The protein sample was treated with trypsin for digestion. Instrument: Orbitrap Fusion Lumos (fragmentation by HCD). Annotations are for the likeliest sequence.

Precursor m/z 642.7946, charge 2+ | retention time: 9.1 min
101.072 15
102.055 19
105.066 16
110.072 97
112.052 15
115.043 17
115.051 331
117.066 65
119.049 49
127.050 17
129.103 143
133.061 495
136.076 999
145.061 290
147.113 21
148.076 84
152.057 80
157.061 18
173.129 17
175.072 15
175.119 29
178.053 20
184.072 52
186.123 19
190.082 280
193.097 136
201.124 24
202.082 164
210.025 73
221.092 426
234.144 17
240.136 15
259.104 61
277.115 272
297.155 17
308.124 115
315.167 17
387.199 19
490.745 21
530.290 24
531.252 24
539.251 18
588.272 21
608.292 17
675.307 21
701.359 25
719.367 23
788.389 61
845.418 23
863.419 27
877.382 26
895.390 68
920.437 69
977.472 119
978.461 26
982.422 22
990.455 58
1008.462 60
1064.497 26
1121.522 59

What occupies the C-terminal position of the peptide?
Glycine, G.

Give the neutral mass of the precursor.
From (m/z − 1.00728) × 2 we get 1283.575 Da.

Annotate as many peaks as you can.
y2	133.061
y3	190.082
y4	277.115
y9	719.367
y11	863.419
y12	920.437
y13	977.472
y14	1064.497
y15	1121.522
b2	221.092
b3	308.124
b11	895.390
y2-H2O	115.051
y4-H2O	259.104
y9-H2O	701.359
y10-H2O	788.389
y11-H2O	845.418
b11-H2O	877.382
b12-H2O	990.455
b13-H2O^2	539.251
a2	193.097
internal-GS-CO	117.066
internal-GS-H2O	127.050
internal-GS	145.061
internal-SI-CO	173.129
internal-GSG-H2O	184.072
internal-KG	186.123
internal-SI	201.124
internal-GSG	202.082
internal-GGSI	315.167
immonium Y	136.076

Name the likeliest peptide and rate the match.
* YGSGGGSKGGSISGGG, 99%

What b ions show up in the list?
b2, b3 and b11.

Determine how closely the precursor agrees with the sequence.
The expected m/z is 642.7944, making the error +0.3 ppm.

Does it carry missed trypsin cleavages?
1; cleavage was missed after K8.